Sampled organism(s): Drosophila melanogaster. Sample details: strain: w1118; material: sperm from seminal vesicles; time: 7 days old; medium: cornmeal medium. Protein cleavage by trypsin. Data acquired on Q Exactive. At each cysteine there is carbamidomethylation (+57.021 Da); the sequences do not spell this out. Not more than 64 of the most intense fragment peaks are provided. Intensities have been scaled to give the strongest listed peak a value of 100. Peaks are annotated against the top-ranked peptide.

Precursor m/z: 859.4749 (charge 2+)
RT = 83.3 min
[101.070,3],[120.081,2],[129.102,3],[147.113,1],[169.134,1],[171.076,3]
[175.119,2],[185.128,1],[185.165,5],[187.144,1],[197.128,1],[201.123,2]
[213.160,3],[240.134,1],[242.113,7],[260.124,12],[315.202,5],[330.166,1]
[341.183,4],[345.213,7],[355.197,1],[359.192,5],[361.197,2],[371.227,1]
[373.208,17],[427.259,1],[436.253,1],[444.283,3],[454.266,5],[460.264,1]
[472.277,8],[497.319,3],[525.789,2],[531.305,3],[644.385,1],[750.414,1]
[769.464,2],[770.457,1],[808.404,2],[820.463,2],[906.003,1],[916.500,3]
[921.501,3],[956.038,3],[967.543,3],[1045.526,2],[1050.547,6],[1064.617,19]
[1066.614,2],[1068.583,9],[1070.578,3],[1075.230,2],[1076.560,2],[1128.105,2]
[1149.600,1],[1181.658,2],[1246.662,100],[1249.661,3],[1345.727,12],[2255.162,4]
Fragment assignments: 120.08 is Imm-F | 169.13 is internal-VP-CO | 171.08 is b(2)-H2O+ | 175.12 is y(1)+ | 185.13 is internal-AI | 197.13 is internal-VP | 242.11 is b(3)-H2O+ | 260.12 is b(3)+ | 345.21 is a(4)+ | 355.20 is b(4)-H2O+ | 371.23 is internal-SAIV | 373.21 is b(4)+ | 444.28 is a(5)+ | 454.27 is b(5)-H2O+ | 472.28 is b(5)+ | 921.50 is y(7)+ | 1050.55 is y(8)+ | 1149.60 is y(9)+ | 1246.66 is y(10)+ | 1345.73 is y(11)+
Likeliest peptide: TSAIVPVELNCIVFR
Confidence: probable
PTMs: only the fixed ones
Mass error: +7.0 ppm
Explained intensity: 62%
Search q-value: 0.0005
Further peaks fit a co-eluting peptide: LVQRPPEFTIDTQTDLFLEKPPTPPFIPAK/4 at m/z 859.72, with 147.11 is y(1)+ | 213.16 is b(2)+ | 315.20 is y(3)+ | 497.32 is b(4)+ | 769.46 is y(7)+ | 820.46 is b(7)+ | 1064.62 is y(10)+ | 1068.58 is b(9)+